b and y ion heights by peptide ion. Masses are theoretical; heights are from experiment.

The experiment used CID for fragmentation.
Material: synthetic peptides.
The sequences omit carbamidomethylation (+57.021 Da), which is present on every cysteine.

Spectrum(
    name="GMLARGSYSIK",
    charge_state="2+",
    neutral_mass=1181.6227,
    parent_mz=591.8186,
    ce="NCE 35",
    peakList=[(1036.524, 100, "b10"), (923.440, 53, "b9"), (836.408, 21, "b8"), (462.224, 12, "b9^2+"), (497.788, 12, "y9^2+"), (654.346, 10, "y6"), (347.229, 9, "y3"), (881.484, 9, "y8"), (260.197, 7, "y2"), (529.292, 7, "b5"), (673.345, 7, "b7"), (510.292, 5, "y4"), (563.308, 5, "y10^2+"), (810.447, 5, "y7"), (994.568, 5, "y9"), (302.153, 3, "b3"), (405.727, 3, "y7^2+"), (418.708, 3, "b8^2+"), (586.313, 3, "b6"), (189.069, 2, "b2"), (441.246, 2, "y8^2+"), (518.766, 2, "b10^2+"), (373.190, 1, "b4")]
)

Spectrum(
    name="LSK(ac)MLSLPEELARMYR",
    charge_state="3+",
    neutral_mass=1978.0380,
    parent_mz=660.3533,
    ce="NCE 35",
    peakList=[(804.915, 100, "y13^2+"), (739.395, 47, "y12^2+"), (682.853, 46, "y11^2+"), (889.968, 36, "y14^2+"), (639.337, 21, "y10^2+"), (582.795, 19, "y9^2+"), (938.488, 17, "y7"), (933.484, 15, "y15^2+"), (371.229, 10, "b3"), (502.269, 7, "b4"), (642.349, 7, "b11^2+"), (615.353, 5, "b5"), (625.324, 3, "y4"), (469.223, 2, "y3"), (702.385, 1, "b6"), (815.470, 1, "b7")]
)

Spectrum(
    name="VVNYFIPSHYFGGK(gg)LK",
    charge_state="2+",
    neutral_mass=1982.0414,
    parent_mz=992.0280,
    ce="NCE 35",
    peakList=[(1247.653, 100, "y10"), (1360.737, 14, "y11"), (892.960, 8, "y14^2+"), (623.319, 6, "b5"), (736.403, 6, "b6"), (926.509, 6, "y7"), (1507.806, 6, "y12"), (835.938, 5, "y13^2+"), (624.330, 4, "y10^2+"), (763.446, 4, "y6"), (476.250, 3, "b4"), (616.378, 3, "y5"), (1063.568, 3, "y8"), (1150.600, 3, "y9"), (1367.678, 3, "b11"), (313.187, 2, "b3"), (754.406, 2, "y12^2+"), (918.975, 2, "b15^2+"), (942.494, 2, "y15^2+"), (1057.547, 2, "b9"), (1220.610, 2, "b10"), (680.872, 1, "y11^2+"), (1723.859, 1, "b14")]
)

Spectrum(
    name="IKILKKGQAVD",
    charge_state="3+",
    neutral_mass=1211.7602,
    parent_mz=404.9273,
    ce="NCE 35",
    peakList=[(540.369, 100, "b10^2+"), (486.298, 28, "y9^2+"), (550.345, 19, "y10^2+"), (355.270, 17, "b3"), (490.834, 17, "b9^2+"), (134.045, 13, "y1"), (242.186, 7, "b2"), (373.214, 4, "y7^2+"), (455.316, 4, "b8^2+"), (309.166, 3, "y6^2+"), (391.287, 3, "b7^2+"), (233.113, 2, "y2"), (362.776, 2, "b6^2+"), (429.756, 2, "y8^2+"), (468.354, 2, "b4"), (298.728, 1, "b5^2+")]
)

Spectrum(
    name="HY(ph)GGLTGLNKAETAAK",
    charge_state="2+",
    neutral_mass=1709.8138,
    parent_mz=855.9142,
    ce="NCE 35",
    peakList=[(787.385, 100, "y15^2+"), (782.861, 93, "b15^2+"), (1330.733, 80, "y14"), (381.096, 61, "b2"), (1002.558, 53, "y10"), (879.376, 46, "b8"), (1103.605, 46, "y11"), (608.223, 42, "b5"), (993.419, 42, "b9"), (590.314, 39, "y6"), (832.452, 38, "y8"), (1321.594, 35, "b12"), (1121.514, 33, "b10"), (390.235, 30, "y4"), (747.343, 28, "b14^2+"), (709.271, 26, "b6"), (519.277, 21, "y5"), (718.409, 21, "y7"), (661.300, 15, "b12^2+"), (1273.711, 15, "y13"), (501.783, 14, "y10^2+"), (711.824, 14, "b13^2+"), (289.187, 10, "y3"), (608.848, 10, "y12^2+"), (665.870, 10, "y14^2+"), (766.292, 10, "b7"), (945.536, 10, "y9"), (1493.678, 10, "b14"), (495.139, 9, "b4"), (596.779, 9, "b11^2+"), (1216.690, 7, "y12"), (438.117, 6, "b3"), (561.261, 6, "b10^2+"), (1573.762, 6, "y15"), (1192.551, 5, "b11"), (1564.716, 5, "b15"), (552.306, 4, "y11^2+"), (1422.641, 4, "b13"), (637.359, 3, "y13^2+"), (497.213, 1, "b9^2+")]
)

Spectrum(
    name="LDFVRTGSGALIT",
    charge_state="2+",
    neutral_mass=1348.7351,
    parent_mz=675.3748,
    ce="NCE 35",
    peakList=[(615.846, 100, "b12^2+"), (559.304, 54, "b11^2+"), (1117.600, 30, "b11"), (1004.516, 12, "b10"), (631.356, 9, "b5"), (502.762, 8, "b10^2+"), (875.495, 5, "y9"), (876.457, 4, "b8"), (233.150, 3, "y2"), (561.324, 3, "y6"), (719.393, 3, "y8"), (376.187, 2, "b3"), (618.346, 2, "y7"), (732.404, 2, "b6"), (789.425, 2, "b7"), (974.563, 2, "y10"), (346.234, 1, "y3"), (475.255, 1, "b4"), (487.785, 1, "y10^2+"), (933.479, 1, "b9"), (1230.684, 1, "b12")]
)

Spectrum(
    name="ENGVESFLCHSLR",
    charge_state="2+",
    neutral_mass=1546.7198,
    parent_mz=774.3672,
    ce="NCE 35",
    peakList=[(1019.509, 100, "y8"), (1148.552, 95, "y9"), (672.325, 90, "y5"), (652.824, 64, "y11^2+"), (785.409, 57, "y6"), (512.294, 50, "y4"), (932.477, 41, "y7"), (709.846, 33, "y12^2+"), (375.235, 24, "y3"), (1173.499, 19, "b10"), (624.314, 17, "y10^2+"), (574.779, 16, "y9^2+"), (1304.642, 16, "y11"), (510.258, 10, "y8^2+"), (288.203, 9, "y2"), (400.183, 9, "b4"), (1373.615, 9, "b12"), (301.114, 7, "b3"), (529.225, 7, "b5"), (1260.531, 7, "b11"), (466.742, 5, "y7^2+"), (616.257, 5, "b6"), (630.769, 5, "b11^2+"), (876.410, 5, "b8"), (1247.620, 5, "y10"), (763.326, 3, "b7"), (1036.440, 3, "b9"), (393.208, 2, "y6^2+"), (587.253, 2, "b10^2+"), (687.311, 2, "b12^2+")]
)

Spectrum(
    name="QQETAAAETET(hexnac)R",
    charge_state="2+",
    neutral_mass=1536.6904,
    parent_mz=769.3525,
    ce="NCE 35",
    peakList=[(909.416, 100, "y6"), (980.453, 93, "y7"), (709.336, 77, "y4"), (838.379, 64, "y5"), (700.326, 56, "b7"), (829.369, 53, "b8"), (558.252, 48, "b5"), (1281.580, 48, "y10"), (629.289, 47, "b6"), (479.246, 43, "y2"), (1059.459, 32, "b10"), (1152.538, 30, "y9"), (1051.490, 25, "y8"), (608.289, 24, "y3"), (487.215, 23, "b4"), (641.294, 22, "y10^2+"), (705.323, 19, "y11^2+"), (930.416, 18, "b9"), (257.124, 16, "b2"), (386.167, 13, "b3"), (526.249, 4, "y8^2+"), (1363.586, 4, "b11")]
)

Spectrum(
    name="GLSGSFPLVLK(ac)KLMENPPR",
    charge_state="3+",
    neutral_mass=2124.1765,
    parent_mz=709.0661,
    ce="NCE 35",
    peakList=[(978.043, 100, "y17^2+"), (646.320, 37, "b7"), (934.527, 27, "y16^2+"), (862.500, 19, "y14^2+"), (788.966, 18, "y13^2+"), (906.016, 12, "y15^2+"), (483.267, 5, "y4"), (369.224, 2, "y3"), (549.267, 2, "b6"), (612.310, 2, "y5"), (634.363, 2, "y10^2+"), (683.897, 2, "y11^2+"), (691.924, 2, "b13^2+"), (743.350, 2, "y6"), (821.965, 2, "b15^2+"), (258.145, 1, "b3"), (402.198, 1, "b5"), (492.768, 1, "y8^2+"), (577.821, 1, "y9^2+"), (757.444, 1, "b14^2+"), (856.435, 1, "y7"), (878.987, 1, "b16^2+")]
)